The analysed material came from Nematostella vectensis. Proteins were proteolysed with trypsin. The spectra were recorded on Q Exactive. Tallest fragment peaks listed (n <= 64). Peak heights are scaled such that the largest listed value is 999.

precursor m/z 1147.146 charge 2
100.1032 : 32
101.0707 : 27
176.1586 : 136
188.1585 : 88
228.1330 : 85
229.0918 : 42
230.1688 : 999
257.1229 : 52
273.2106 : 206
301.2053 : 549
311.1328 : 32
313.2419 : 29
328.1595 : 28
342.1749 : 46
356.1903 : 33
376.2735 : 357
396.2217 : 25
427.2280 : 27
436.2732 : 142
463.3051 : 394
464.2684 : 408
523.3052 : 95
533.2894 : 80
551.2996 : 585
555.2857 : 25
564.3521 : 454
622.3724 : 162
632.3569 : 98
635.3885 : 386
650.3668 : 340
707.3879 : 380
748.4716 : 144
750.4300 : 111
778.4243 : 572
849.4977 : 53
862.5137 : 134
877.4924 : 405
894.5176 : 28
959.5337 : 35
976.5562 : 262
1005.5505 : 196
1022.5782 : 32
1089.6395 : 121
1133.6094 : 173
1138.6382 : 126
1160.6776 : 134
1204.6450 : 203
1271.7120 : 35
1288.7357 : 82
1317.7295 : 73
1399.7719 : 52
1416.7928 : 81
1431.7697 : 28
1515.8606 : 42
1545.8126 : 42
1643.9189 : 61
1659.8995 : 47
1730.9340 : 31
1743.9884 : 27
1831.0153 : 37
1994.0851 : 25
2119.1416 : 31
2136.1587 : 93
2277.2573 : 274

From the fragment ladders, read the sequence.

Neutral mass 2292.277 Da (precursor m/z 1147.146, 2+).

y series, C-terminal end first, starting from the mass of water plus a proton (19.018):
y1 376.2735: +357.2557 = K(+229.16)
y2 463.3051: +87.0316 = S
y3 564.3521: +101.0470 = T
y4 635.3885: +71.0364 = A
y5 748.4716: +113.0831 = L/I
y6 862.5137: +114.0421 = N
y7 976.5562: +114.0425 = N
y8 1089.6395: +113.0833 = L/I
y9 1160.6776: +71.0381 = A
y10 1288.7357: +128.0581 = Q
y11 1416.7928: +128.0571 = Q
y12 1515.8606: +99.0678 = V
y(n) 1643.9189: +128.0583 = perhaps Q, or A + G (order unknown)
Difference between MH+ and the last y ion: 649.37 = residues left unassigned

In the b series, reading runs from the N-terminus and begins at a proton (1.007):
b1 301.2053: +300.1980 = A with the terminal +229.16
b2 464.2684: +163.0631 = Y
b3 551.2996: +87.0312 = S
b4 650.3668: +99.0672 = V
b5 707.3879: +57.0211 = G
b6 778.4243: +71.0364 = A
b7 877.4924: +99.0681 = V
b8 1005.5505: +128.0581 = Q
b9 1133.6094: +128.0589 = Q
b10 1204.6450: +71.0356 = A
b11 1317.7295: +113.0845 = L/I
b12 1431.7697: +114.0402 = N
b13 1545.8126: +114.0429 = N

Peptide matched to the spectrum: (tmt)-AYSVGAVQQAINNLATSK(tmt), computed mass 2292.284 Da. Note that the steps do not separate L from I.

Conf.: 0.99
What each peak is:
mz,ion
376.27,y1+
463.31,y2+
564.35,y3+
635.39,y4+
748.47,y5+
862.51,y6+
976.56,y7+
1089.64,y8+
1160.68,y9+
1288.74,y10+
1416.79,y11+
1515.86,y12+
1643.92,y14+
301.21,b1+
464.27,b2+
551.30,b3+
650.37,b4+
707.39,b5+
778.42,b6+
877.49,b7+
1005.55,b8+
1133.61,b9+
1204.65,b10+
1317.73,b11+
1431.77,b12+
1545.81,b13+
959.53,y7-NH3+
1271.71,y10-NH3+
1399.77,y11-NH3+
533.29,b3-H2O+
632.36,b4-H2O+
273.21,a1+
436.27,a2+
523.31,a3+
622.37,a4+
750.43,a6+
849.50,a7+
1138.64,p-NH3++
228.13,int. VQ
229.09,int. NN
257.12,int. QQ
328.16,int. QQA
342.17,int. INN
356.19,int. VQQ
427.23,int. AVQQ
101.07,imm Q
230.17,tag ion